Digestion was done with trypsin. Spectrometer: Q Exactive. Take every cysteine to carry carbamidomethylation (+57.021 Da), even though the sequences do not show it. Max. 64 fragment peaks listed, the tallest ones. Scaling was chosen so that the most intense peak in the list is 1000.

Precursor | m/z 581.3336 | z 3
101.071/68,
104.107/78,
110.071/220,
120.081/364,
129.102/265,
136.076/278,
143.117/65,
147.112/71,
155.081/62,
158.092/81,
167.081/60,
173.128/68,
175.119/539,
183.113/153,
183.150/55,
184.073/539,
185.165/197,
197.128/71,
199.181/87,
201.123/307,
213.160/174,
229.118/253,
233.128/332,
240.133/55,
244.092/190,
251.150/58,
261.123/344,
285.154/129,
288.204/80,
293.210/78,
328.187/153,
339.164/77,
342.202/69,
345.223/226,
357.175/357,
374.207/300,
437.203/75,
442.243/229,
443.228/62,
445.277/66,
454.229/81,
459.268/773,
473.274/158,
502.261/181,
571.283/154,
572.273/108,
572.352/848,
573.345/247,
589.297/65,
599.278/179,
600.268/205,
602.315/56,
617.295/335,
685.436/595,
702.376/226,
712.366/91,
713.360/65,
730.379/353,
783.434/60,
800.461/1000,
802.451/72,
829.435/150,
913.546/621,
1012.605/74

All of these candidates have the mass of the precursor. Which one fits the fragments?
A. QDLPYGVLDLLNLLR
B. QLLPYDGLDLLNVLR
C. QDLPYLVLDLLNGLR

QDLPYLVLDLLNGLR (C). In terms of matched b and y ions, the counts are 6 for A, 4 for B and 15 for C.

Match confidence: firm
Marked peaks:
101.071 a_1
136.076 Y immonium
158.092 y_1-NH3
175.119 y_1
185.165 internal LV-CO
201.123 internal DL-CO
213.160 internal LV
229.118 internal DL
233.128 internal PY-CO
244.092 b_2
261.123 internal PY
285.154 internal LNG
288.204 y_2
328.187 internal VLD
339.164 b_3-H2O
342.202 internal LDL
345.223 y_3
357.175 b_3
374.207 internal LPY
437.203 b_4-NH3
442.243 y_4-NH3
454.229 b_4
459.268 y_4
473.274 internal PYLV
572.352 y_5
589.297 a_5
599.278 b_5-H2O
600.268 b_5-NH3
617.295 b_5
685.436 y_6
712.366 b_6-H2O
713.360 b_6-NH3
730.379 b_6
783.434 y_7-NH3
800.461 y_7
829.435 b_7
913.546 y_8
1012.605 y_9